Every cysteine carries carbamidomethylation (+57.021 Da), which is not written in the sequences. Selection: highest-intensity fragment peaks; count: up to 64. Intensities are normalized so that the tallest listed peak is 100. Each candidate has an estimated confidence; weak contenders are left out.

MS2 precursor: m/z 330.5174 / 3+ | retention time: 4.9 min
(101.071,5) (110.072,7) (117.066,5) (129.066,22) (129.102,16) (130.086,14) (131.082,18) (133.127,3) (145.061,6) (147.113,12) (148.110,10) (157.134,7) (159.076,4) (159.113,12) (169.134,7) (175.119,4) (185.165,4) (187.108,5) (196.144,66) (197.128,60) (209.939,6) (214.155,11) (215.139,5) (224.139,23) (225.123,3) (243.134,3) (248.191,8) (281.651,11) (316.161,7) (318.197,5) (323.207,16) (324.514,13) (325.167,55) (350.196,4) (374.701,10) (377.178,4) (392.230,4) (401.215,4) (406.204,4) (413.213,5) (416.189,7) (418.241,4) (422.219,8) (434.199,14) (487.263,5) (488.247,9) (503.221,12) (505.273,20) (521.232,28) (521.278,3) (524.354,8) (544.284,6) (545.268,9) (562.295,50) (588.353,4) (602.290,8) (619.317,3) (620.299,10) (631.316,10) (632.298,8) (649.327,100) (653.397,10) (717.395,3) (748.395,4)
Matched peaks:
y1 147.113
y3 418.241
y4 505.273
y5 562.295
y5++ 281.651
y6 649.327
y6++ 325.167
y7 748.395
y7++ 374.701
b8++ 422.219
y1-H2O 129.102
y1-NH3 130.086
y3-NH3 401.215
y4-H2O 487.263
y4-NH3 488.247
y5-H2O 544.284
y5-NH3 545.268
y6-H2O 631.316
y6-NH3 632.298
y6-H2O++ 316.161
b2-H2O 224.139
b2-NH3 225.123
b3-H2O 323.207
b8-H2O++ 413.213
a1 101.071
a2 214.155
precursor-H2O+++ 324.514
internal SG-CO 117.066
internal SG 145.061
internal VS-CO 159.113
internal VS 187.108
internal GSRD 416.189
Possible sequences:
#1 QIVSGSRDK (0.99)
Modified residues: none | Formula: C40H72N14O15 | Precursor mass error: +0.2 ppm | Explained intensity: 57%

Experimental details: Origin (species): Homo sapiens. The study maps site-specific nuclear protein phosphorylation in resting T lymphocytes and in T lymphocytes stimulated with IL-2 for five minutes. SILAC labelling mixes both states in every run, and phosphopeptides were enriched with TiO2. The experiment was done in three biological replicates, each fractionated into several runs. Recorded for this sample: material: T lymphocyte nuclei; silac mix: resting vs IL-2 stimulated 5 min. Digested with trypsin. For these spectra the fragmentation method was HCD.